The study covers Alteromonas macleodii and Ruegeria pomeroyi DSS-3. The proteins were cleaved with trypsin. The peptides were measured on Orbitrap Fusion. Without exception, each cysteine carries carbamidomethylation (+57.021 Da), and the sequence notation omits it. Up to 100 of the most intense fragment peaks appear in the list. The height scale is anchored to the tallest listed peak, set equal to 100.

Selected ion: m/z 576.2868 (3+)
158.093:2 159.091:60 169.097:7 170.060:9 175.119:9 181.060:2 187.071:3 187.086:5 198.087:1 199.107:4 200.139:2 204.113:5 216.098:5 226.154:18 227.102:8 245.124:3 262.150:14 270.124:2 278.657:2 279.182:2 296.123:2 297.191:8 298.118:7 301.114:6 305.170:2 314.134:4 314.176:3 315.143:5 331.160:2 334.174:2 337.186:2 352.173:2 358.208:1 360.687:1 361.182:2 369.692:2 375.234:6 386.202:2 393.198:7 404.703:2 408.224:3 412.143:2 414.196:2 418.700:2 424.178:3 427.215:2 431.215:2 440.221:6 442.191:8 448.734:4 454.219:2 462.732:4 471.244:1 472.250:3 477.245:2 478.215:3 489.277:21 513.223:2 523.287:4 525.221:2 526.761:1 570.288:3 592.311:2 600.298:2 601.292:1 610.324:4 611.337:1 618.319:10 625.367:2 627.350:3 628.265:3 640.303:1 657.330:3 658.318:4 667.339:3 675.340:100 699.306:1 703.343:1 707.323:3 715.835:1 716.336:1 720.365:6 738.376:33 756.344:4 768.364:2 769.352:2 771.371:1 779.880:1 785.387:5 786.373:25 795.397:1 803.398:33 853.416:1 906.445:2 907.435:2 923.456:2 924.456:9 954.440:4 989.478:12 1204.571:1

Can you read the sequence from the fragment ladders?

The precursor is at m/z 576.2868, its charge is 3+, and its neutral mass is 1725.839 Da.

y ladder, starting at 19.018 for water plus a proton, read from the C-terminus:
y1 175.119: +156.101 = R
y2 262.150: +87.031 = S
y3 375.234: +113.084 = L/I
y4 489.277: +114.043 = N
y5 618.319: +129.042 = E
y6 675.340: +57.021 = G
y7 803.398: +128.058 = Q
y8 989.478: +186.080 = W
y10 1204.571: +215.093 = a mass that would fit N + T, or Q + S
Gap from the last y ion to MH+: 522.27 = residues not identified by this step

The b ions, taken from the N-terminus, build up from a proton (1.007):
b2 169.097: +168.090 = a mass that would fit A + P
b3 297.191: +128.094 = K
b5 523.287: +226.096 = a mass that would fit E + P
b6 610.324: +87.037 = S
b7 738.376: +128.052 = Q
b8 924.456: +186.080 = W

That gives (168.090 Da)K(226.096 Da)SQWQGENLSR; these steps do not settle the rest. L stands for leucine or isoleucine, which have the same mass.

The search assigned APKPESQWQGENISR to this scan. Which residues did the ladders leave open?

AP weighs 168.090, for the gap of 168.090.
PE weighs 226.095, for the gap of 226.096.
Whole peptide: calculated 1725.843 Da, measured 1725.839.

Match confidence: 99%
Matched peaks:
  175.119 y(1)
  262.150 y(2)
  375.234 y(3)
  489.277 y(4)
  618.319 y(5)
  675.340 y(6)
  803.398 y(7)
  989.478 y(8)
  1204.571 y(10)
  715.835 y(12)^2+
  779.880 y(13)^2+
  169.097 b(2)
  297.191 b(3)
  523.287 b(5)
  610.324 b(6)
  738.376 b(7)
  369.692 b(7)^2+
  924.456 b(8)
  462.732 b(8)^2+
  526.761 b(9)^2+
  158.093 y(1)-NH3
  245.124 y(2)-NH3
  358.208 y(3)-NH3
  472.250 y(4)-NH3
  601.292 y(5)-NH3
  657.330 y(6)-H2O
  658.318 y(6)-NH3
  785.387 y(7)-H2O
  786.373 y(7)-NH3
  393.198 y(7)-H2O^2+
  707.323 y(12)-NH3^2+
  771.371 y(13)-NH3^2+
  279.182 b(3)-H2O
  592.311 b(6)-H2O
  720.365 b(7)-H2O
  360.687 b(7)-H2O^2+
  361.182 b(7)-NH3^2+
  906.445 b(8)-H2O
  907.435 b(8)-NH3
  454.219 b(8)-NH3^2+
  768.364 b(14)-NH3^2+
  570.288 precursor-H2O^3+
  187.071 int GE
  198.087 int SQ-H2O
  199.107 int PE-CO
  216.098 int SQ
  226.154 int PK
  227.102 int PE
  296.123 int PES-H2O
  301.114 int GEN
  314.134 int PES
  315.143 int QW
  414.196 int GENI
  442.191 int PESQ
  667.339 int PKPESQ
  159.091 imm(W)
  716.336 y(12)^2+ isotope